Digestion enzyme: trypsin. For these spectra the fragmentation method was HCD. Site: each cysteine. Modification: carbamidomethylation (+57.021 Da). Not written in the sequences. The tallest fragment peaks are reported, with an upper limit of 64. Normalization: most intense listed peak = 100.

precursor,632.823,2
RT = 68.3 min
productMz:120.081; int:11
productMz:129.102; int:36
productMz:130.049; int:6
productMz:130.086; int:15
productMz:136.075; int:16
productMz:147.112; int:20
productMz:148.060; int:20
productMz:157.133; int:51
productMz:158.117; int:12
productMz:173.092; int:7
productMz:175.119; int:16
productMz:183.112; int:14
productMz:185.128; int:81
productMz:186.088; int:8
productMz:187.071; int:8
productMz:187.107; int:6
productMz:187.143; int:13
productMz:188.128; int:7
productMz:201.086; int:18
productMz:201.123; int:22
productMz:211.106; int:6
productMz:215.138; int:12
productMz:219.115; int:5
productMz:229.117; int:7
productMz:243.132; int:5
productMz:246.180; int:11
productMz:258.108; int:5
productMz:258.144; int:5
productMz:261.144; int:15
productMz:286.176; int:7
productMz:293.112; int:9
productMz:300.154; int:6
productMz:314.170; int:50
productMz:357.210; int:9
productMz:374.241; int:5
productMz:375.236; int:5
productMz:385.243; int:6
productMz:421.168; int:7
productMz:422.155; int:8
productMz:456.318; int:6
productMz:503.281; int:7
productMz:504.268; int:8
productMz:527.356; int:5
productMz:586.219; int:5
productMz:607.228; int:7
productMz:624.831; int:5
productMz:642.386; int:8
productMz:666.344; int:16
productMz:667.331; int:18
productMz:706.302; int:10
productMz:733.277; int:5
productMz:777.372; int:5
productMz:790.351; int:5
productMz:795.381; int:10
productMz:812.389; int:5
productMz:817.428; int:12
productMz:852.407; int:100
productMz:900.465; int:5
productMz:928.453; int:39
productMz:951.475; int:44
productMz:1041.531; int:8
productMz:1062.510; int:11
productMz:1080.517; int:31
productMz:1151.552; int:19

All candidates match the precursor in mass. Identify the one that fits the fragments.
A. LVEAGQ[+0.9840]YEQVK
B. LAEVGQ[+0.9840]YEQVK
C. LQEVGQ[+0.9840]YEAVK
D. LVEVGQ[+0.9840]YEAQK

Best fit: B

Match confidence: 0.98
Peaks accounted for: y7 = 852.407 | b2 = 185.128 | a2 = 157.133 | b3 = 314.170 | y8 = 951.475 | y1-18 = 129.102 | y9 = 1080.517 | internal EV-28 = 201.123 | y1 = 147.112 | y10 = 1151.552 | internal AE = 201.086 | y5 = 666.344 | imm Y = 136.075 | y1-17 = 130.086 | y2 = 246.180 | y9-18 = 1062.510 | y6 = 795.381 | y3-17 = 357.210 | internal Q[+0.9840]Y = 293.112 | internal Q[+0.9840]YE = 422.155 | internal GQ[+0.9840] = 187.071 | internal EV = 229.117 | internal AE-28 = 173.092 | y4 = 503.281 | internal YEQ = 421.168 | a3 = 286.176 | internal AEV = 300.154 | internal EV-18 = 211.106 | y6-18 = 777.372 | y3 = 374.241 | internal EQ = 258.108